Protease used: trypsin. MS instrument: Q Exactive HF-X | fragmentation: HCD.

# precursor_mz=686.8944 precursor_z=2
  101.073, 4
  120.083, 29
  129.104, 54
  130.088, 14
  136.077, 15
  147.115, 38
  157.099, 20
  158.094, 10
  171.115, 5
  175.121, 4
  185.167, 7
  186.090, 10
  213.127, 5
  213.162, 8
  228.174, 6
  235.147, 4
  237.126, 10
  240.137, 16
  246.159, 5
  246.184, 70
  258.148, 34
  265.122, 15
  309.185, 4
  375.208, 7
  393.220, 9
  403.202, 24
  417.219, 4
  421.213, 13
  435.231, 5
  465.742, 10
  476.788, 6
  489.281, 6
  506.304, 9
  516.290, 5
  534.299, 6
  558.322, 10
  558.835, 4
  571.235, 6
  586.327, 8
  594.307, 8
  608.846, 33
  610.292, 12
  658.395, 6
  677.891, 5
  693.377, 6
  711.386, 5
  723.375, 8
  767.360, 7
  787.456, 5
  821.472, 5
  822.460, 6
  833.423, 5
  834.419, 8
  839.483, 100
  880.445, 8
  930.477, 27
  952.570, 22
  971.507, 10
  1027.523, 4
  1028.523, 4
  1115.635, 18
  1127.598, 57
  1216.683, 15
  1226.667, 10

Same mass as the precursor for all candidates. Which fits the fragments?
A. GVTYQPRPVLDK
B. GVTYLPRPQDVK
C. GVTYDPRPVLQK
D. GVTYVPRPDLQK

B, i.e. GVTYLPRPQDVK. The b and y ion matches total 11 for A, 17 for B, 11 for C and 11 for D.

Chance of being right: 0.99
Assignments:
839.483,y7
246.184,y2
1127.598,b10
129.104,a2
147.115,y1
258.148,b3
608.846,y10++
403.202,b4-H2O
952.570,y8
157.099,b2
1115.635,y9
240.137,b3-H2O
265.122,int. TY
1216.683,y10
136.077,imm Y
130.088,y1-NH3
421.213,b4
1226.667,b11
237.126,int. TY-CO
558.322,y9++
506.304,a5
393.220,a4
586.327,y5
594.307,int. PRPQD
534.299,b5
822.460,y7-NH3
693.377,int. PRPQDV
228.174,y2-H2O
476.788,y8++
787.456,b7
821.472,y7-H2O
677.891,parent-H2O++
516.290,b5-H2O
101.073,imm Q